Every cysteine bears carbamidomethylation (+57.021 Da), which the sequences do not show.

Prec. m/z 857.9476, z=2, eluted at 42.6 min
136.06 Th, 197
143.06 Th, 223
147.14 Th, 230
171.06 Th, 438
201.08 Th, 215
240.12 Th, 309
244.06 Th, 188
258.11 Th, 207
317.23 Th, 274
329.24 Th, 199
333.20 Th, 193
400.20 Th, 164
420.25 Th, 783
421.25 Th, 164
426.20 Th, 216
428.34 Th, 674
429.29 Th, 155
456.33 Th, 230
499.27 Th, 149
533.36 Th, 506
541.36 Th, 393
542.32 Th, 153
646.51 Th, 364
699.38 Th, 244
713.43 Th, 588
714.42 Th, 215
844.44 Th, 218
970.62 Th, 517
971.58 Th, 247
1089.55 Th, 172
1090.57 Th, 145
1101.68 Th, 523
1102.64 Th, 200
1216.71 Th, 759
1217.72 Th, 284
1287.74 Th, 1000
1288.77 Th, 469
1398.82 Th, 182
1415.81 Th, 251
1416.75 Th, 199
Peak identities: 147.14 [y1] | 333.20 [y2] | 420.25 [y3] | 533.36 [y4] | 646.51 [y5] | 970.62 [y8] | 1101.68 [y9] | 1216.71 [y10] | 1287.74 [y11] | 1415.81 [y12] | 171.06 [b2] | 428.34 [b4] | 499.27 [b5] | 1398.82 [y12-NH3] | 699.38 [y12-H2O²⁺] | 143.06 [a2] | 400.20 [a4] | 421.25 [y3 M+1] | 429.29 [b4 M+1] | 971.58 [y8 M+1] | 1102.64 [y9 M+1] | 1217.72 [y10 M+1] | 1288.77 [y11 M+1] | 1416.75 [y12 M+1]
Peptide call: VAEQADMNPLLLSWK
How sure: high
Mods: none; Molecular formula: C77H123N19O23S; Precursor mass error: +2.7 ppm; Intensity explained: 69%; Bond coverage: 11 of 14; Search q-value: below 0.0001; Organism: Nitrosopumilus maritimus; Precursor neutral mass: 1713.881 Da

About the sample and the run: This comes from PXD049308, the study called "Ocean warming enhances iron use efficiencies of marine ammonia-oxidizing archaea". In terms of species, the sample is from Nitrosopumilus maritimus SCM1. Experimental condition: strain: SCM1; material: whole cells; medium: trace metal clean medium with 1 mM ammonia. Proteins were cut into peptides with trypsin. MS instrument: Orbitrap Fusion. Fragments were measured at unit resolution, so match them within 0.5 m/z.